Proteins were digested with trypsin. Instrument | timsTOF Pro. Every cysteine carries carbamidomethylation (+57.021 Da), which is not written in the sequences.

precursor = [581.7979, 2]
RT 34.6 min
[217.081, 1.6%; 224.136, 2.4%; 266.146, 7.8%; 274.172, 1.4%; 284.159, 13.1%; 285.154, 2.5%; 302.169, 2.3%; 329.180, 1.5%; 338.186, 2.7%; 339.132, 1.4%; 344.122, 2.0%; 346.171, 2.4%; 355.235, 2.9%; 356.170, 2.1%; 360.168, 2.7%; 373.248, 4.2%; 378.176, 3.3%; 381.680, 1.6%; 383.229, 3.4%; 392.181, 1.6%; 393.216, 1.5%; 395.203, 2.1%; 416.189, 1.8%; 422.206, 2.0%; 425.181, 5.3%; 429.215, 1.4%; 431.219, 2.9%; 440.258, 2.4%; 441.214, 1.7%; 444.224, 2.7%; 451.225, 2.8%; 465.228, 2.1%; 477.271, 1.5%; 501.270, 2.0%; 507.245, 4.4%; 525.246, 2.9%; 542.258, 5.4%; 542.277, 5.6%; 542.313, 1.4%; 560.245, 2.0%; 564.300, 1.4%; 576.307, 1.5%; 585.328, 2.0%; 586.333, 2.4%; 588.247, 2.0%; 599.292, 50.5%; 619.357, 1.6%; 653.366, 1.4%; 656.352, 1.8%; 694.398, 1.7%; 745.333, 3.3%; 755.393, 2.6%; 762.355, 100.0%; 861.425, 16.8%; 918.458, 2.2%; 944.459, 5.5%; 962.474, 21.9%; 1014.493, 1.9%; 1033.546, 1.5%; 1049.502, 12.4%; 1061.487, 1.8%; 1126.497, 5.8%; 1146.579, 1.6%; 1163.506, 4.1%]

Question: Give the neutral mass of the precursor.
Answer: The neutral mass is 1161.581 Da, from (m/z − 1.00728) × 2.

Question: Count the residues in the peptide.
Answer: The peptide has 10 residues.

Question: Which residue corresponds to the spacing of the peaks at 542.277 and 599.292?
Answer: The gap is 57.015, which matches glycine (G), residue mass 57.021.

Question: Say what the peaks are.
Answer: 274.172 [a3], 284.159 [b3-H2O], 302.169 [b3], 338.186 [y2], 378.176 [y3-NH3], 381.680 [y6(2+)], 383.229 [b4-H2O], 395.203 [y3], 425.181 [internal YGFG], 431.219 [y7(2+)], 525.246 [y4-NH3], 542.277 [y4], 564.300 [b5], 599.292 [y5], 745.333 [y6-NH3], 762.355 [y6], 861.425 [y7], 944.459 [y8-H2O], 962.474 [y8], 1049.502 [y9]

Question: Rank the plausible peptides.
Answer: LSTVYGFGYR
Reliability: confident
Alternative assignments: none close

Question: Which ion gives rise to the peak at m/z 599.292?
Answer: That peak, m/z 599.292, is y5: the last 5 residues (GFGYR), charge 1+.